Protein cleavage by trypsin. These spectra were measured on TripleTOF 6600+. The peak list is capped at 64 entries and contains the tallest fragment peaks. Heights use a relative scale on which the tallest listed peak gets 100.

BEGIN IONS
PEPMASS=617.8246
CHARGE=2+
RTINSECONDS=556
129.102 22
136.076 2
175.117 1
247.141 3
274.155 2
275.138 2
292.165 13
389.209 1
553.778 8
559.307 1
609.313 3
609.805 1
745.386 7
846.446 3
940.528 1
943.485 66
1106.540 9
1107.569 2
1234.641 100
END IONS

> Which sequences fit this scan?
KYPTEGAELAR
ID confidence: high, 99%

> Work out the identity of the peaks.
1234.641,prec
943.485,y9
292.165,b2
1106.540,y10
553.778,y10++
745.386,y7
609.313,prec-NH3++
136.076,imm. Y
275.138,b2-NH3
274.155,b2-H2O
175.117,y1

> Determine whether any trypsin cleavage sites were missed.
Cleavage was missed after K1, for a total of 1.

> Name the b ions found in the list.
b2.